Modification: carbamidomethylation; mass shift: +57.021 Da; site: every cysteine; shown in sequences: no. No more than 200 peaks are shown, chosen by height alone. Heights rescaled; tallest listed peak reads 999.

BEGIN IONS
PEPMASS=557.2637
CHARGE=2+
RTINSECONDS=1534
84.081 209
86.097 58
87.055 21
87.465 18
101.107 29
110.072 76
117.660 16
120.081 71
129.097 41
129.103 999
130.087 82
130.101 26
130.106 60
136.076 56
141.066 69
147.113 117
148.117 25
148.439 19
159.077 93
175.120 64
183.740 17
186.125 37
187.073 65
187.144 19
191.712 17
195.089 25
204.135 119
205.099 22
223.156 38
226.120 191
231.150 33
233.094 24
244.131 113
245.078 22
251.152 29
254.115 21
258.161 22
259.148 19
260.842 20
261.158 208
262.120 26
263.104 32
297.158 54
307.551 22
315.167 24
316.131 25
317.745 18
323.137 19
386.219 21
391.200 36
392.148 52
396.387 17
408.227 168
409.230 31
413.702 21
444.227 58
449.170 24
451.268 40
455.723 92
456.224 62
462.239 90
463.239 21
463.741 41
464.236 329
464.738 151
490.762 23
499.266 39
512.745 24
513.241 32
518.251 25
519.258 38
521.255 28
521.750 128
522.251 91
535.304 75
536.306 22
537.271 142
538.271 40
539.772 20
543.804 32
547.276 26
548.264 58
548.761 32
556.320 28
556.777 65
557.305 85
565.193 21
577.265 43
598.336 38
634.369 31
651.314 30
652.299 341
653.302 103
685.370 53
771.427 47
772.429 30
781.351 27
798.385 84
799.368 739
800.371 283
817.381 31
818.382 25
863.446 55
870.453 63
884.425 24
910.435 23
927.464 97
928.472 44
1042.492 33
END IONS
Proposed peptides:
  ADKFN[+0.9840]EFGGK 0.99
Modifications: deamidation on N5
Mass error: -0.9 ppm
Cleavages seen: 9 of 9
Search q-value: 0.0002
Residues the ladder does not order: none
Ion assignments: 84.081 is immonium K-NH3 | 101.107 is immonium K | 120.081 is immonium F | 129.103 is y1-H2O | 130.087 is y1-NH3 | 130.106 is y1-H2O M+1 | 147.113 is y1 | 148.117 is y1 M+1 | 159.077 is a2 | 186.125 is y2-H2O | 187.073 is b2 | 204.135 is y2 | 205.099 is int FG | 244.131 is y3-NH3 | 245.078 is int N[+0.9840]E | 261.158 is y3 | 262.120 is int FGG | 263.104 is int FN[+0.9840] | 297.158 is b3-H2O | 315.167 is b3 | 391.200 is y4-NH3 | 392.148 is int FN[+0.9840]E | 408.227 is y4 | 409.230 is y4 M+1 | 444.227 is b4-H2O | 449.170 is int N[+0.9840]EFG | 455.723 is y8-NH3(2+) | 456.224 is y8-NH3(2+) M+1 | 462.239 is b4 | 463.239 is b4 M+1 | 464.236 is y8(2+) | 464.738 is y8(2+) M+1 | 512.745 is y9-H2O(2+) | 513.241 is y9-NH3(2+) | 519.258 is y5-H2O | 521.750 is y9(2+) | 522.251 is y9(2+) M+1 | 537.271 is y5 | 538.271 is y5 M+1 | 548.264 is precursor-H2O(2+) | 548.761 is precursor-H2O(2+) M+1 | 577.265 is b5 | 652.299 is y6 | 653.302 is y6 M+1 | 781.351 is y7-H2O | 799.368 is y7 | 800.371 is y7 M+1 | 910.435 is y8-NH3 | 927.464 is y8 | 928.472 is y8 M+1 | 1042.492 is y9

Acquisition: The material is from Prevotella intermedia ATCC 25611 = DSM 20706. Sample details: strain: ATCC 25611. Proteolysis: trypsin. The instrument in this experiment was Orbitrap Fusion Lumos.